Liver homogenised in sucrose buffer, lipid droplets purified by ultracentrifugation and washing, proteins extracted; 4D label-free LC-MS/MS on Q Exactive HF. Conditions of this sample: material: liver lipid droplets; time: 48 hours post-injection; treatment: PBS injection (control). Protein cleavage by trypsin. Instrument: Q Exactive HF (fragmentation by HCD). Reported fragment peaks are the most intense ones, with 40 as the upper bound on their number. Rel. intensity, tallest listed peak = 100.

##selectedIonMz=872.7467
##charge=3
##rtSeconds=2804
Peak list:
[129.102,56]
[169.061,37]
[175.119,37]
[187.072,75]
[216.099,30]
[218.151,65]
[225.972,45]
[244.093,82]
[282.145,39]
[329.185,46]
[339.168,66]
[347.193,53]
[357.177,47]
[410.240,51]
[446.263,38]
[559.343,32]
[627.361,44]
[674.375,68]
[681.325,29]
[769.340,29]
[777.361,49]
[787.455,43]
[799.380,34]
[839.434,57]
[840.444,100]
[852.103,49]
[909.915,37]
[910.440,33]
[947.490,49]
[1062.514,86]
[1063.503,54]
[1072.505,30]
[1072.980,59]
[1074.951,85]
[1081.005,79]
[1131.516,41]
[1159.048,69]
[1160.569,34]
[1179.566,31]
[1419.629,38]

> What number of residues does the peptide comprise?
23 residues.

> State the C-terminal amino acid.
That is lysine (K).

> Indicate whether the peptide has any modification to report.
Yes, it is modified: carbamidomethylation on C16.

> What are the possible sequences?
EGLGVNEVHYVDNQDC(+57.02)IDLVEAK
P(correct): 99%

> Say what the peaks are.
| m/z | ion |
|---|---|
| 129.102 | y1-H2O |
| 169.061 | b2-H2O |
| 187.072 | b2 |
| 216.099 | int(NE-CO) |
| 218.151 | y2 |
| 244.093 | int(NE) |
| 282.145 | b3-H2O |
| 329.185 | y3-H2O |
| 339.168 | b4-H2O |
| 347.193 | y3 |
| 357.177 | b4 |
| 446.263 | y4 |
| 559.343 | y5 |
| 674.375 | y6 |
| 681.325 | b7-H2O |
| 769.340 | b14-NH3²⁺ |
| 787.455 | y7 |
| 909.915 | y15²⁺ |
| 947.490 | y8 |
| 1062.514 | y9 |
| 1072.505 | y18-NH3²⁺ |
| 1081.005 | y18²⁺ |
| 1159.048 | y20²⁺ |
| 1179.566 | b11-H2O |
| 1419.629 | y12 |

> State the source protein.
Unconventional myosin-VI (LOC118286234, A0A8D3EAR1), residues 499 to 521; number of other genes with the same peptide: 5.

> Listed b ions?
b2 and b4.